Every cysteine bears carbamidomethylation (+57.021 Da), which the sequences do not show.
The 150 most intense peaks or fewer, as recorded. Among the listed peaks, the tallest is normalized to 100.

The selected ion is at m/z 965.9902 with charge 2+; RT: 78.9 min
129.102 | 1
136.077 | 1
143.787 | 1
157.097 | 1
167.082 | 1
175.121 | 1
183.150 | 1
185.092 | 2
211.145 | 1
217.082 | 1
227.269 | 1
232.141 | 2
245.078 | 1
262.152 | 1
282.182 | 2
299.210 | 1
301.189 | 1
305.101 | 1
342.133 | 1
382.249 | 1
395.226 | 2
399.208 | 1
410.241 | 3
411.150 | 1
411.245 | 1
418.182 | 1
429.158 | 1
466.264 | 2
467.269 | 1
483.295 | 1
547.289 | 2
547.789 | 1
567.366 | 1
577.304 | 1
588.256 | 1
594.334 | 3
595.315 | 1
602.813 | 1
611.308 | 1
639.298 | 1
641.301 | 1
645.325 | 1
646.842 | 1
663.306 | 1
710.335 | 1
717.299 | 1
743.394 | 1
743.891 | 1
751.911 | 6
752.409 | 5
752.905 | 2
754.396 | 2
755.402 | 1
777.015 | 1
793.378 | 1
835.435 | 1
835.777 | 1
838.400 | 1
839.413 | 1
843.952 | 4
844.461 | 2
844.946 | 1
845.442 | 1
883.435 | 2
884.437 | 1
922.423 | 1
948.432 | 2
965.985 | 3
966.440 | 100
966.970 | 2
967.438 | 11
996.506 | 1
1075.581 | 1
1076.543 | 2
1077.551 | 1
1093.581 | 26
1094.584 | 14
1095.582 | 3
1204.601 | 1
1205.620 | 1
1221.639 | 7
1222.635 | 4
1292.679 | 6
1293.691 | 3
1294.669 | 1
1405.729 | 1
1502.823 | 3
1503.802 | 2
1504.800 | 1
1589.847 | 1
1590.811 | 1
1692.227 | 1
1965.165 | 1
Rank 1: DEPSPLAQPLELNQHSR
Est. probability: 0.99
Other contenders: none found
PTMs: none
Chemical formula: C82H131N25O29
Intensity explained: 48%
Observed mass: 1929.966 Da
Peak identities:
internal PS-CO 157.10
internal PS-H2O 167.08
y1 175.12
internal PL-CO 183.15
internal PS 185.09
internal PL 211.15
a2 217.08
b2 245.08
y2 262.15
internal PLA 282.18
b3 342.13
y3 399.21
internal PLAQ 410.24
b4-H2O 411.15
internal PLAQ isotope 411.25
b4 429.16
internal PSPLA 466.26
internal PSPLA isotope 467.27
y9++ 547.29
y9++ isotope 547.79
y10-NH3++ 602.81
a6 611.31
b6 639.30
y5 641.30
y11++ 646.84
b7 710.34
y13-NH3++ 743.39
y13-NH3++ isotope 743.89
y13++ 751.91
y13++ isotope 752.41
y13++ 2nd isotope 752.91
y6 754.40
y6 isotope 755.40
y15-NH3++ 835.44
b8 838.40
y15++ 843.95
y15++ isotope 844.46
y7 883.44
y7 isotope 884.44
parent++ 965.99
y8 996.51
y9-H2O 1075.58
y9-NH3 1076.54
y9-NH3 isotope 1077.55
y9 1093.58
y9 isotope 1094.58
y9 2nd isotope 1095.58
y10-NH3 1204.60
y10 1221.64
y10 isotope 1222.64
y11 1292.68
y11 isotope 1293.69
y12 1405.73
y13 1502.82
y14 1589.85

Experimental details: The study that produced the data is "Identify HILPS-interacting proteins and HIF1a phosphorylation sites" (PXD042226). The specimen is from Homo sapiens. Experimental condition: material: RNA pull-down eluate; treatment: bait: biotinylated sense HILPS RNA. Digestion enzyme: trypsin. Instrument: Q Exactive, HCD.